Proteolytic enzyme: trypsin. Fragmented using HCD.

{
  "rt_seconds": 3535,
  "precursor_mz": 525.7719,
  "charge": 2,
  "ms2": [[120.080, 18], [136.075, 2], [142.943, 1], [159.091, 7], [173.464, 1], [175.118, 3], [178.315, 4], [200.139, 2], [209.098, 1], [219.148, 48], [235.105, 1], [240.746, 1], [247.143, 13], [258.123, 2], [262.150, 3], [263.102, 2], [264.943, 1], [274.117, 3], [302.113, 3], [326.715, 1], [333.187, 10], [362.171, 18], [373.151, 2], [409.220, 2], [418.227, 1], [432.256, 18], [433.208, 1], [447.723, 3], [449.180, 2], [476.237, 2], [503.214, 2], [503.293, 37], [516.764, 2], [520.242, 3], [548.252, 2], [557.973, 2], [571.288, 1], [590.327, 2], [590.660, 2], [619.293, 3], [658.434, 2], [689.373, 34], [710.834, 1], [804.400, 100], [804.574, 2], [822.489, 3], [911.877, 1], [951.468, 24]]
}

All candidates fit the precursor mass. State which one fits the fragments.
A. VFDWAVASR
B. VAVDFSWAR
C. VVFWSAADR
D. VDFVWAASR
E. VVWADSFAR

Option A.

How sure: confident
Fragment annotation: y1 175.118; y2 262.150; y3 333.187; y4 432.256; y5 503.293; y6 689.373; y7 804.400; y8 951.468; y8^2 476.237; b2 247.143; b3 362.171; b4 548.252; b5 619.293; a2 219.148; precursor-H2O^2 516.764; internal WA 258.123; internal FD 263.102; internal DW-CO 274.117; internal DW 302.113; internal DWA 373.151; internal FDW 449.180; imm F 120.080; imm W 159.091